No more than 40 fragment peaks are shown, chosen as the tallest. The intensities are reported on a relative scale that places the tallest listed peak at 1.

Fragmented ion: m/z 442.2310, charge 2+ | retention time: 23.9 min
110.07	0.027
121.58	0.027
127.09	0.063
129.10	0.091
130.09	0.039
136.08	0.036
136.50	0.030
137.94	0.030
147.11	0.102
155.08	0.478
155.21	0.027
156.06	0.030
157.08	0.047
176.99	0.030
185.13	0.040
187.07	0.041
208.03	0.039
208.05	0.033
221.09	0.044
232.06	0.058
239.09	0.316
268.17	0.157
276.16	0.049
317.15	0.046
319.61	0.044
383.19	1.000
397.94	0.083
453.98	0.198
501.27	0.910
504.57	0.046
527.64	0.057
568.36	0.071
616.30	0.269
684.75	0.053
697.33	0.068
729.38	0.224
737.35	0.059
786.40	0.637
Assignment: PGIDPQEK
Confidence: 99%
Chemical formula: C38H62N10O14; Intensity explained: 73%; Species: Homo sapiens; Residues the ladder does not order: P5-Q6
Ion assignments:
110.07	0.027 [?]
121.58	0.027 [?]
127.09	0.063 [a2]
129.10	0.091 [y1-H2O]
130.09	0.039 [y1-NH3]
136.08	0.036 [?]
136.50	0.030 [?]
137.94	0.030 [?]
147.11	0.102 [y1]
155.08	0.478 [b2]
155.21	0.027 [?]
156.06	0.030 [?]
157.08	0.047 [?]
176.99	0.030 [?]
185.13	0.040 [?]
187.07	0.041 [?]
208.03	0.039 [?]
208.05	0.033 [?]
221.09	0.044 [?]
232.06	0.058 [?]
239.09	0.316 [?]
268.17	0.157 [b3]
276.16	0.049 [y2]
317.15	0.046 [?]
319.61	0.044 [?]
383.19	1.000 [b4]
397.94	0.083 [?]
453.98	0.198 [?]
501.27	0.910 [y4]
504.57	0.046 [?]
527.64	0.057 [?]
568.36	0.071 [?]
616.30	0.269 [y5]
684.75	0.053 [?]
697.33	0.068 [?]
729.38	0.224 [y6]
737.35	0.059 [b7]
786.40	0.637 [y7]

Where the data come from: The sample analysed here came from Homo sapiens. Proteins were cut into peptides with trypsin. The fragments were produced by HCD.